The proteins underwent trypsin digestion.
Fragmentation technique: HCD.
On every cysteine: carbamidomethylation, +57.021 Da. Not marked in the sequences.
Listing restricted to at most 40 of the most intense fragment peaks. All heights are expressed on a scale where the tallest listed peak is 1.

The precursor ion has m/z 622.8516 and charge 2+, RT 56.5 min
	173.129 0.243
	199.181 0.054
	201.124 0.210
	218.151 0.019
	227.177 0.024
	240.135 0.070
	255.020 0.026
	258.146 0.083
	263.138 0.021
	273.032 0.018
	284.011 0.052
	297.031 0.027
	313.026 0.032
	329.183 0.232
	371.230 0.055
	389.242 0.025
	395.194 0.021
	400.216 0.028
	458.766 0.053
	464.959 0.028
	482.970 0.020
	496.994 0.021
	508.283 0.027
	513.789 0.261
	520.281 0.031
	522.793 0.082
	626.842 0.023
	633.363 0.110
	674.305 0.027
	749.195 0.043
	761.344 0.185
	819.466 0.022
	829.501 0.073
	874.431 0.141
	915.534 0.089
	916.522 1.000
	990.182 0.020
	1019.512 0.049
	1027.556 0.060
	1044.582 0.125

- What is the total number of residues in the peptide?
  It has 11 residues.

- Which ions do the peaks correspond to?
  173.129 is a2; 201.124 is b2; 329.183 is b3; 371.230 is y3-H2O; 389.242 is y3; 458.766 is y8 2+; 513.789 is y9-H2O 2+; 520.281 is y4; 522.793 is y9 2+; 633.363 is y5; 819.466 is y7; 916.522 is y8; 1027.556 is y9-NH3; 1044.582 is y9

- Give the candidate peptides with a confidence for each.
  SLQPSVLMQ[+0.9840]LK [99%]

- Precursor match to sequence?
  The computed m/z is 622.8496; the error is therefore +3.2 ppm.

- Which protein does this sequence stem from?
  COMM domain-containing protein 5 (COMMD5, Q9GZQ3), residues 171 to 181.